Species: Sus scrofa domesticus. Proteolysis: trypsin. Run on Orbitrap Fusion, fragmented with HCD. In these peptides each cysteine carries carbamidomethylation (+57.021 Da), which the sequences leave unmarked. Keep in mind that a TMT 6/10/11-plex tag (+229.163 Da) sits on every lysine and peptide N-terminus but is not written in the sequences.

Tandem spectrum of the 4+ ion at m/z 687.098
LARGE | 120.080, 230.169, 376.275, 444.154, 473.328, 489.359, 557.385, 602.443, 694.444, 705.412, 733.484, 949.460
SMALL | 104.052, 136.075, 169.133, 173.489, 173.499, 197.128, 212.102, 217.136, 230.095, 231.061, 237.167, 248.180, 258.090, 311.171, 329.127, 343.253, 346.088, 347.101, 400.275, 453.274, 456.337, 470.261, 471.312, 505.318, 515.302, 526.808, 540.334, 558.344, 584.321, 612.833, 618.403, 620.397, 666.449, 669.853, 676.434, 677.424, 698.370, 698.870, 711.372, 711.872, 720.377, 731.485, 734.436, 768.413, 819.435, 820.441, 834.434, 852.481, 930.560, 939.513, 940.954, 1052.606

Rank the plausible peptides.
AVASFFSSSCVPCADPVNFPK
ID confidence: high

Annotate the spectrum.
{"imm. F": 120.08, "cleaved tag": 230.17, "y2++": 237.17, "internal-PVN": 311.17, "internal-PCA": 329.13, "internal-CAD": 347.10, "y1+": 376.28, "b2+": 400.28, "internal-PCAD": 444.15, "b3+": 471.31, "y2+": 473.33, "b4-H2O+": 540.33, "b4+": 558.34, "y3+": 620.40, "b5+": 705.41, "y4+": 734.44, "b6+": 852.48, "y6+": 930.56, "b7+": 939.51}

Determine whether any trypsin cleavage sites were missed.
No, none.

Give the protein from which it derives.
Serotransferrin (TF, P09571), residues 148 to 168 (shared; other genes: 26).

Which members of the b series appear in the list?
b2, b3, b4, b5, b6 and b7.

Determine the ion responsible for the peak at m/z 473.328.
Identity of m/z 473.328: y2+ - the last 2 residues (PK), charge 1+.